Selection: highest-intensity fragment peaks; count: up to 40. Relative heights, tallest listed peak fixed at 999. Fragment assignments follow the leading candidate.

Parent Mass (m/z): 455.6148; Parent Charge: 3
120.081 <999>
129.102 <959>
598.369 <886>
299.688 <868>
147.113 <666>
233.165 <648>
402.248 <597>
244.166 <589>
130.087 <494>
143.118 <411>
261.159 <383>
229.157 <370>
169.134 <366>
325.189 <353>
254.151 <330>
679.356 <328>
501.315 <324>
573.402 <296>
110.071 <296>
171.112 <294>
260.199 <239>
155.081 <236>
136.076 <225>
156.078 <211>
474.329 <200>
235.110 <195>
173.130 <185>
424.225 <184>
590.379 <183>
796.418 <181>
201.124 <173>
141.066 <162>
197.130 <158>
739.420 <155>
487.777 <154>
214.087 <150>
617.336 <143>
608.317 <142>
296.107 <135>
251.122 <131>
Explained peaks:
- 110.071: imm. H
- 129.102: y1-18
- 130.087: y1-17
- 147.113: y1
- 229.157: y4-17^2
- 260.199: y2
- 474.329: y4
- 487.777: b9-18^2
- 573.402: y5
- 590.379: y10^2
- 679.356: b6
Peptide: ANKLDHIVTIIK - almost certain, 99%
Mods: none
Formula: C62H109N17O17
Precursor error: +2.8 ppm
Share of listed intensity explained: 30%
Bond coverage: 6 of 11
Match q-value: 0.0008
Species: Danio rerio
Neutral mass: 1363.823 Da
Order not shown by the fragments: A1-N2, K3-H6, T9-I10

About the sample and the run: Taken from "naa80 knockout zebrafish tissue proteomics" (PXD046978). Sample species: Danio rerio. Sample details: material: gut; genotype: wild type. Proteolysis: trypsin. The instrument in this experiment was Orbitrap Exploris 480; ions were fragmented by HCD.